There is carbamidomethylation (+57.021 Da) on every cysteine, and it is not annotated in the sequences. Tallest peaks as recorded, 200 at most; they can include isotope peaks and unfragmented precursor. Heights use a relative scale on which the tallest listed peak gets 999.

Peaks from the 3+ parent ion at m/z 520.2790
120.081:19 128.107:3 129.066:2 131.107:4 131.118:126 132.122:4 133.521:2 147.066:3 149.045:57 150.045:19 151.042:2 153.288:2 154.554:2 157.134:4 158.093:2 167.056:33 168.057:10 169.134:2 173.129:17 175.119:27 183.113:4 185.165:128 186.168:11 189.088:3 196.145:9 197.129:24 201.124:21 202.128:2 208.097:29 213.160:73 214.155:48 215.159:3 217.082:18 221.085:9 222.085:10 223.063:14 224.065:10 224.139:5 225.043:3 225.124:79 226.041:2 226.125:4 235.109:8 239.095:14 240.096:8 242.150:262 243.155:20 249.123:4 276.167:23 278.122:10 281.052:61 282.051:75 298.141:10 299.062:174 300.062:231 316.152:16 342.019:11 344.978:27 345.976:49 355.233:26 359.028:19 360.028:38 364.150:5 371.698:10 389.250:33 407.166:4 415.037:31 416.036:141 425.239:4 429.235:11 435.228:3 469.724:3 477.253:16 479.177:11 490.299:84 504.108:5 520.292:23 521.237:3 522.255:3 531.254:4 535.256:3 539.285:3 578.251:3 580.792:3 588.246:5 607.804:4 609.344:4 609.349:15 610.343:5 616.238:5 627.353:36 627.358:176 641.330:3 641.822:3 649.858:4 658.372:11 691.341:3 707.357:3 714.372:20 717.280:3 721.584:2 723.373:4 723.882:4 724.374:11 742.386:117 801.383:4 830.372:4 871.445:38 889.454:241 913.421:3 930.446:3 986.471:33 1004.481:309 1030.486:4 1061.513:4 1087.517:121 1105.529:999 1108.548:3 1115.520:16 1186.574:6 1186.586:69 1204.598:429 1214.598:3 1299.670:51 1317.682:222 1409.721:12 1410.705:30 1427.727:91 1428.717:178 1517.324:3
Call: LQIVTDFDHTLTR (confidence 99%)
Modified residues: none | Molecular formula: C69H111N19O22 | Calculated mass: 1557.8151 Da | Precursor mass error: +0.0 ppm | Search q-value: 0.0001 | Observed mass: 1557.815 Da | Residues the ladder does not order: none
Annotated peaks: 175.119 = y1; 276.167 = y2; 389.250 = y3; 490.299 = y4; 627.358 = y5; 742.386 = y6; 371.698 = y6^2; 889.454 = y7; 1004.481 = y8; 1105.529 = y9; 1204.598 = y10; 1317.682 = y11; 723.373 = y12^2; 242.150 = b2; 355.233 = b3; 158.093 = y1-NH3; 609.349 = y5-H2O; 724.374 = y6-H2O; 871.445 = y7-H2O; 986.471 = y8-H2O; 1087.517 = y9-H2O; 1186.586 = y10-H2O; 1299.670 = y11-H2O; 1427.727 = y12-H2O; 1428.717 = y12-NH3; 714.372 = y12-H2O^2; 224.139 = b2-H2O; 225.124 = b2-NH3; 214.155 = a2; 173.129 = int VT-CO; 183.113 = int VT-H2O; 185.165 = int IV-CO; 189.088 = int TD-CO; 201.124 = int VT; 213.160 = int IV; 217.082 = int TD; 298.141 = int VTD-H2O; 316.152 = int VTD; 364.150 = int TDF; 429.235 = int IVTD; 479.177 = int TDFD; 120.081 = imm(F); 186.168 = int IV-CO isotope; 202.128 = int VT isotope; 215.159 = a2 isotope; 226.125 = b2-NH3 isotope; 243.155 = b2 isotope

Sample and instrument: The study covers Spodoptera frugiperda and Trichoplusia ni. The proteins were cleaved with trypsin. Fragment m/z values are singly charged equivalents where a charge could be assigned, and as recorded otherwise.